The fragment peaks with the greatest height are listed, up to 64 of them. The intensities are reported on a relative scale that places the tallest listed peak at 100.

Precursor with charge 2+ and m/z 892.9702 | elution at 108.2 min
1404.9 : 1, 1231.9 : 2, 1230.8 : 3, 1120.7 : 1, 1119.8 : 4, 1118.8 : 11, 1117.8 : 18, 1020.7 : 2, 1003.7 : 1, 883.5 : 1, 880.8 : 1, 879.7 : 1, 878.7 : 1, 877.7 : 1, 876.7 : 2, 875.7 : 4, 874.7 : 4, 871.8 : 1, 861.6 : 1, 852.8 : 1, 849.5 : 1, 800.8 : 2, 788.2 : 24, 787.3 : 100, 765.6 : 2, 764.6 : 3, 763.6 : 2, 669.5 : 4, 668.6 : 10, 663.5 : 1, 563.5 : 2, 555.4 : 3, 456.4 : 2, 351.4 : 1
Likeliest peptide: VIPAC(pam)LPSPNYVVADR
Confidence in the match: uncertain
Identified fragments:
m/z 1117.8: y10
m/z 1230.8: y11
m/z 787.3: y14 2+
m/z 555.4: b5
m/z 668.6: b6
m/z 669.5: b6 isotope
m/z 1118.8: y10 isotope
m/z 1231.9: y11 isotope

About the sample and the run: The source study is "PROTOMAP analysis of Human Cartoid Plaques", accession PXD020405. In terms of species, the sample is from Homo sapiens. Recorded for this sample: material: carotid atherosclerotic plaque tissue; clinical group: carotid atherosclerosis; method: SDS-PAGE in-gel tryptic digest, label-free LC-MS/MS; fraction: gel band 6. Digestion: trypsin. Note that fragmentation was by CID. Expect fragment mass errors of up to 0.5 m/z.